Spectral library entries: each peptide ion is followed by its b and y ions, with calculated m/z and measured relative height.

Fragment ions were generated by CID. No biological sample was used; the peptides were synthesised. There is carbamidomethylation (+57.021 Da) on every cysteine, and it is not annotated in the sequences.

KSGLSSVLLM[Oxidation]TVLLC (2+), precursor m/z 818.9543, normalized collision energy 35
273.156 1 b(3)
292.133 34 y(2)
330.190 1 b(7)^2
386.240 7 b(4)
405.217 28 y(3)
443.274 3 b(9)^2
473.272 5 b(5)
504.285 4 y(4)
560.304 8 b(6)
567.315 3 b(11)^2
605.333 12 y(5)
616.850 27 b(12)^2
659.372 61 b(7)
673.392 70 b(13)^2
729.934 99 b(14)^2
752.368 37 y(6)
772.456 49 b(8)
865.452 26 y(7)
885.540 49 b(9)
978.536 25 y(8)
1032.576 30 b(10)
1077.605 3 y(9)
1133.623 11 b(11)
1164.637 3 y(10)
1232.692 97 b(12)
1251.669 4 y(11)
1345.776 100 b(13)
1364.753 1 y(12)
1421.774 2 y(13)
1458.860 50 b(14)
1508.806 1 y(14)

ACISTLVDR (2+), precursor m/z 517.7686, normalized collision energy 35
175.119 3 y(1)
232.075 45 b(2)
251.653 1 y(4)^2
290.146 13 y(2)
302.177 1 y(5)^2
345.159 33 b(3)
389.214 19 y(3)
402.235 2 y(7)^2
432.191 10 b(4)
482.250 10 y(8)^2
502.298 15 y(4)
533.239 3 b(5)
603.346 17 y(5)
646.323 9 b(6)
690.378 100 y(6)
745.391 8 b(7)
803.462 92 y(7)
860.418 4 b(8)
963.493 1 y(8)

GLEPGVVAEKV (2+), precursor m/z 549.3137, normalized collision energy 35
171.113 15 b(2)
246.181 7 y(2)
273.168 2 y(5)^2
300.155 19 b(3)
351.213 1 y(7)^2
375.224 5 y(3)
397.208 2 b(4)
399.740 17 y(8)^2
446.261 15 y(4)
454.230 3 b(5)
464.261 22 y(9)^2
490.774 24 b(10)^2
520.803 25 y(10)^2
545.329 1 y(5)
553.298 2 b(6)
644.398 2 y(6)
652.366 10 b(7)
701.419 2 y(7)
723.404 3 b(8)
798.472 100 y(8)
852.446 10 b(9)
927.515 10 y(9)
980.541 2 b(10)